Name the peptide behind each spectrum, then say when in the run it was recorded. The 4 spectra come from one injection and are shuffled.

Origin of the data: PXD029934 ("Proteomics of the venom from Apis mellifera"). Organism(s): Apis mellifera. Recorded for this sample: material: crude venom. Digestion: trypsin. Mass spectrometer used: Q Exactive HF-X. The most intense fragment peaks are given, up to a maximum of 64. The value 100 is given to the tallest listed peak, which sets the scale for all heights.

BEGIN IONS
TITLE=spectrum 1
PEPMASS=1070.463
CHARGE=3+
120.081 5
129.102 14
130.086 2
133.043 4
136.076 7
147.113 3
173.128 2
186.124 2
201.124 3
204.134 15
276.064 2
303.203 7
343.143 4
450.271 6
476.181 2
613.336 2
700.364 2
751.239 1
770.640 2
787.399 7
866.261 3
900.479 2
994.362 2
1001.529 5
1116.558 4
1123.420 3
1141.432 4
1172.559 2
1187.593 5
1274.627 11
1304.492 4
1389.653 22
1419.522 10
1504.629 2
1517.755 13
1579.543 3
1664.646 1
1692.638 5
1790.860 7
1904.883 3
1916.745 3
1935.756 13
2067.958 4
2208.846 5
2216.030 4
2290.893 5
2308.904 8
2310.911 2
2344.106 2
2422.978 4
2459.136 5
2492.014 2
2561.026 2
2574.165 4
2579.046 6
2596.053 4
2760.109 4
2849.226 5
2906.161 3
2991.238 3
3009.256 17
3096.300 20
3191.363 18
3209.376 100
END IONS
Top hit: LSC[Carbamidomethyl]DC[Carbamidomethyl]DDKFYDC[Carbamidomethyl]LKN[Deamidated]SADTISSYFVGK
Confidence in the match: almost certain, 99%
Fragment matches: 3209.376 (p); 1389.653 (y13); 3096.300 (y26); 3009.256 (y25); 204.134 (y2); 129.102 (y1-H2O); 1935.756 (b15); 1517.755 (y14); 1274.627 (y12); 1419.522 (b11); 787.399 (y7); 303.203 (y3); 1790.860 (y16); 136.076 (immonium Y); 2579.046 (b22-H2O); 450.271 (y4); 1001.529 (y9); 1692.638 (b13); 2208.846 (b18); 120.081 (immonium F); 1187.593 (y11); 2459.136 (y21); 2849.226 (y24); 133.043 (immonium C(cam)); 2574.165 (y22); 1141.432 (b9); 2422.978 (b20); 1116.558 (y10); 2760.109 (b23); 1304.492 (b10); 2216.030 (y19); 343.143 (b3-H2O); 2991.238 (y25-H2O); 1579.543 (b12); 147.113 (y1); 866.261 (b7); 1123.420 (b9-H2O); 201.124 (b2); 700.364 (y6); 994.362 (b8); 186.124 (y2-H2O); 476.181 (b4); 900.479 (y8); 276.064 (int(C[Carbamidomethyl]D)); 1172.559 (y20²⁺); 2492.014 (b21-H2O); 173.128 (a2); 613.336 (y5); 2344.106 (y20); 130.086 (y1-NH3); 751.239 (b6); 1664.646 (a13)
RT (min): 101.2

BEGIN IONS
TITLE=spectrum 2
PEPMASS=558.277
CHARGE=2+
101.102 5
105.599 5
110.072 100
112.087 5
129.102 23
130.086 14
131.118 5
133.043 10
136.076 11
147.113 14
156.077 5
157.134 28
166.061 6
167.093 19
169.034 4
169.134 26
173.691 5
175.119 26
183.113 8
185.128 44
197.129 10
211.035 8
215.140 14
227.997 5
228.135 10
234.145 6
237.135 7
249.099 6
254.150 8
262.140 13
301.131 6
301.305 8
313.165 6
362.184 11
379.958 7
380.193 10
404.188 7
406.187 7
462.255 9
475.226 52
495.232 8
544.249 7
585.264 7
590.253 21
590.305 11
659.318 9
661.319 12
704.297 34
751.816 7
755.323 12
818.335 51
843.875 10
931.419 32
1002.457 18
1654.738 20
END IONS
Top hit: IALNNN[Deamidated]ANDR
Confidence in the match: almost certain, 99%
Fragment matches: 475.226 (y4); 818.335 (y7); 185.128 (b2); 704.297 (y6); 931.419 (y8); 157.134 (a2); 175.119 (y1); 590.253 (y5); 1002.457 (y9); 404.188 (y3); 112.087 (immonium R-NH3)
RT (min): 17.8

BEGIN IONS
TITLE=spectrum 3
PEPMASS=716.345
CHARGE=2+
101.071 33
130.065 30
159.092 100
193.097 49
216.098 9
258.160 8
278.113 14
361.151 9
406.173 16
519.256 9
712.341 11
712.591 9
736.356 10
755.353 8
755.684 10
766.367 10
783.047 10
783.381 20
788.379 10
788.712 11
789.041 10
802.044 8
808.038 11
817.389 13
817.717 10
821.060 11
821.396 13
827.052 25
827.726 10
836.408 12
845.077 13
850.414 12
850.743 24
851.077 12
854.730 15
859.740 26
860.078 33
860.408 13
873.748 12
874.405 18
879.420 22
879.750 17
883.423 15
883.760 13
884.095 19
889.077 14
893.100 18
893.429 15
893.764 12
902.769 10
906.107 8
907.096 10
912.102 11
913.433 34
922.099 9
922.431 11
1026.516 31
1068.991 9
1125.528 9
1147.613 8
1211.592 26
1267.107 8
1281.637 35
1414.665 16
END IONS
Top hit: [Carbamidomethyl]-YGQLFM[Oxidation]EETLK
Confidence in the match: highly likely, 85%
Could also be: something else [less likely, 15%]
Fragment matches: 193.097 (a1); 913.433 (y7); 101.071 (immonium Q); 1026.516 (y8); 1211.592 (y10); 406.173 (b3); 278.113 (b2); 766.367 (y6); 519.256 (b4)
RT (min): 67.2

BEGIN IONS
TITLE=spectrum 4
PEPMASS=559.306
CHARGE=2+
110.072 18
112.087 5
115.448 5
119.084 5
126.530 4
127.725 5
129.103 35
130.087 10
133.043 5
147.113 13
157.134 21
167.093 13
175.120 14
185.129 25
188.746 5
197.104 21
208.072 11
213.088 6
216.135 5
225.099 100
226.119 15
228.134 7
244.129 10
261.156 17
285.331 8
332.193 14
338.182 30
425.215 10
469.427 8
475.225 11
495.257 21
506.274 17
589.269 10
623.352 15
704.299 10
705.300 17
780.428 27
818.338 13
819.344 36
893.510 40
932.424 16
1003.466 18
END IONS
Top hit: SHLSVVYANK
Confidence in the match: almost certain, 99%
Fragment matches: 225.099 (b2); 893.510 (y8); 129.103 (y1-H2O); 338.182 (b3); 780.428 (y7); 197.104 (a2); 495.257 (y4); 110.072 (immonium H); 506.274 (b5-H2O); 261.156 (y2); 623.352 (b6); 332.193 (y3); 147.113 (y1); 244.129 (y2-NH3); 425.215 (b4); 130.087 (y1-NH3)
RT (min): 17.1